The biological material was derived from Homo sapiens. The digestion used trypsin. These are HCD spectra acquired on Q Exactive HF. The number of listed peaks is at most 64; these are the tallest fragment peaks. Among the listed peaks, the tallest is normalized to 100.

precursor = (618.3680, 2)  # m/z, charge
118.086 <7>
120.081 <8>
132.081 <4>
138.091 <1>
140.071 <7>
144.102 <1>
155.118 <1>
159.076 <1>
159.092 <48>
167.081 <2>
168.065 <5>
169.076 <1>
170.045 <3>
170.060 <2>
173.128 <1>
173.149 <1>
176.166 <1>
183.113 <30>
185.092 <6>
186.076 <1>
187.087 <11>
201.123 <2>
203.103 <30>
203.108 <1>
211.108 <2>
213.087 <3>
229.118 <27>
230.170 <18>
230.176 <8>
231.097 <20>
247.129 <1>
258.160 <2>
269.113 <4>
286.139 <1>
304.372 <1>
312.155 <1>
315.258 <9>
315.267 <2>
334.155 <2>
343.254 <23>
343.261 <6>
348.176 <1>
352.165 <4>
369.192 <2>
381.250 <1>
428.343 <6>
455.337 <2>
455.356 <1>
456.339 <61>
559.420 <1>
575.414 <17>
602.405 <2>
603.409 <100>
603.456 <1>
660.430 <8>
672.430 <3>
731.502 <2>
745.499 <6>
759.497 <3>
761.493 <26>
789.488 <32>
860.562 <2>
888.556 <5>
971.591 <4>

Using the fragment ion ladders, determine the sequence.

The precursor ion (m/z 618.3680, charge 2+) has a neutral mass of 1234.721 Da.

Take water plus a proton (19.018) as the start and read the y series from the C-terminus:
y1 118.086: +99.068 = V
y2 247.129: +129.043 = E
y3 348.176: +101.047 = T
Interval from the last y ion to the full peptide (MH+): 887.55 = a gap of unknown composition

b ladder (N-terminus first), start = proton (1.007):
b1 343.254: +342.247 = L/I with the terminal +229.16
b2 456.339: +113.085 = L/I
b3 603.409: +147.070 = F
b4 789.488: +186.079 = W
b5 888.556: +99.068 = V
Final b -> MH+ less water: 329.16 = a gap of unknown composition

The matched sequence, (+229.16)-LLFWVTEV, has a theoretical mass of 1234.716 Da. Telling L from I takes more than these masses.

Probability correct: 99%
Labelled peaks: 118.086 = y1 | 120.081 = immonium F | 159.092 = immonium W | 173.128 = internal-VT-CO | 183.113 = internal-VT-H2O | 201.123 = internal-VT | 203.103 = internal-TE-CO | 213.087 = internal-TE-H2O | 229.118 = y2-H2O | 230.170 = intact tag | 231.097 = internal-TE | 247.129 = y2 | 315.258 = a1 | 334.155 = internal-FW | 343.254 = b1 | 348.176 = y3 | 428.343 = a2 | 456.339 = b2 | 575.414 = a3 | 603.409 = b3 | 761.493 = a4 | 789.488 = b4 | 860.562 = a5 | 888.556 = b5 | 971.591 = b6-H2O